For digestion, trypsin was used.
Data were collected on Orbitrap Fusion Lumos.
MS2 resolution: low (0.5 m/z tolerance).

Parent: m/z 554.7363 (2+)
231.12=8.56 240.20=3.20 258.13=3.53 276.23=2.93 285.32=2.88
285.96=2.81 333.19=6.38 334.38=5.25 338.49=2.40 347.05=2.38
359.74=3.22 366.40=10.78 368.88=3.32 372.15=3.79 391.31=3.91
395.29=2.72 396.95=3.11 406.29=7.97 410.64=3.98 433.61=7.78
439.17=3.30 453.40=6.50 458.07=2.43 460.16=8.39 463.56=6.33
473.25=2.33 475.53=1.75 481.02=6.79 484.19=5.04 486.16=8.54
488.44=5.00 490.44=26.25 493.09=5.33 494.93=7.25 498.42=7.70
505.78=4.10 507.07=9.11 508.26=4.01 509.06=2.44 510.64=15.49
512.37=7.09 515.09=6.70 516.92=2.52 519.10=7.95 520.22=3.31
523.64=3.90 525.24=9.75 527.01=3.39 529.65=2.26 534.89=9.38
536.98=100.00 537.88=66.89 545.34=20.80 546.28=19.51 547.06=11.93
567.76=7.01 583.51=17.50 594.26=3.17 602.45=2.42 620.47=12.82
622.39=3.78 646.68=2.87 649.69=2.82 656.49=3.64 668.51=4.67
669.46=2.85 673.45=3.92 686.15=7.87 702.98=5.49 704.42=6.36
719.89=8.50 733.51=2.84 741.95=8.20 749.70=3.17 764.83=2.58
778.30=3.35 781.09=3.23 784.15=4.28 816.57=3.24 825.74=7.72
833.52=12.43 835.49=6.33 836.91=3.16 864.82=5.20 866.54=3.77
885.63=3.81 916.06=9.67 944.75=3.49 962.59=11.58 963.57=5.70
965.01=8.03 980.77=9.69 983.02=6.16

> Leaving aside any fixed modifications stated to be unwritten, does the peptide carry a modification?
Yes, it has acetylation on the N-terminus.

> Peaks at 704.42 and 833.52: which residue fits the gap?
Peak-to-peak difference 129.10; matches glutamate (E), residue mass 129.04.

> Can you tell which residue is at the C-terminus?
K, lysine.

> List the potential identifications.
(+42.01)-SDDESKEEK [0.99]

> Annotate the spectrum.
y2+ 276.23
y6-H2O++ 366.40
y8++ 490.44
y5-H2O+ 602.45
y5+ 620.47
b6+ 704.42
b7+ 833.52
b8+ 962.59
b8+ isotope 963.57

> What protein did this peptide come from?
ERBB-3 BINDING PROTEIN 1 (SELMODRAFT_127648, D8SXZ2), residues 2 to 10; the same sequence is also encoded elsewhere (other genes: 1).

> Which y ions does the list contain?
y2, y5 and y8.

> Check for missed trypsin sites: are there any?
Missed after K6; count 1.